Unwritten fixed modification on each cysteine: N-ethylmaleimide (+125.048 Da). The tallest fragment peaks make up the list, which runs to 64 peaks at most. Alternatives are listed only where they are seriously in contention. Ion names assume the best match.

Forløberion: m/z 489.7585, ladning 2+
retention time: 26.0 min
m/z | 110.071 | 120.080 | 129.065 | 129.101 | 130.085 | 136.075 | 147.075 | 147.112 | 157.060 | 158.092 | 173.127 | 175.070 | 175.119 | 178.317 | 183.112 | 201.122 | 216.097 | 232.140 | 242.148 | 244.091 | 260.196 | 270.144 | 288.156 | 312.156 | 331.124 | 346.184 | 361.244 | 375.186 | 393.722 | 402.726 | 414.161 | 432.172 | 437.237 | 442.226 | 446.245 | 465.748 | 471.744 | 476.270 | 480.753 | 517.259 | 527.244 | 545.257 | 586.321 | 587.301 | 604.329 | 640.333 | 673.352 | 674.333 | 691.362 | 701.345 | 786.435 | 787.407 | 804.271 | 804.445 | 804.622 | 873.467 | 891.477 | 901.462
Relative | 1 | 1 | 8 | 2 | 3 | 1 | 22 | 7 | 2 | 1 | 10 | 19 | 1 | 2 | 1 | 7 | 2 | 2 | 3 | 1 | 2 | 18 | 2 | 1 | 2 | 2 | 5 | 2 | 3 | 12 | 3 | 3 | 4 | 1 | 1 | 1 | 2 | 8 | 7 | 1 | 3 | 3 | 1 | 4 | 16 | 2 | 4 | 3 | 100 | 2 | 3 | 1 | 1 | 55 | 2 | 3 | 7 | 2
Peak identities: 147.112: y1; 260.196: y2; 361.244: y3; 476.270: y4; 604.329: y5; 691.362: y6; 346.184: y6^2; 804.445: y7; 402.726: y7^2; 891.477: y8; 446.245: y8^2; 175.070: b2; 288.156: b3; 375.186: b4; 129.101: y1-H2O; 130.085: y1-NH3; 586.321: y5-H2O; 587.301: y5-NH3; 673.352: y6-H2O; 674.333: y6-NH3; 786.435: y7-H2O; 393.722: y7-H2O^2; 873.467: y8-H2O; 437.237: y8-H2O^2; 157.060: b2-H2O; 270.144: b3-H2O; 147.075: a2; 480.753: parent-H2O^2; 173.127: SL-CO internal; 183.112: SL-H2O internal; 201.122: SL internal; 216.097: SQ internal; 244.091: QD internal; 331.124: SQD internal; 432.172: SQDT internal
Rank 1: SSLSQDTIK
Confidence: 99%
PTMs: none
Molecular formula: C40H71N11O17
Precursor mass error: -0.5 ppm
Explained intensity: 88%
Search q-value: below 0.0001
Observed mass: 977.502 Da
Stretches of unproven order: none

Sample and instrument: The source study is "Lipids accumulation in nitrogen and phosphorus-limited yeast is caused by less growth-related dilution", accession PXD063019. The study's record names Yarrowia lipolytica and Rhodotorula toruloides. Sample details: strain: IFO0880; material: cells; method: label-free data-dependent acquisition, Orbitrap Fusion Lumos. Peptides were produced with trypsin as the protease. Ion dissociation was performed by HCD.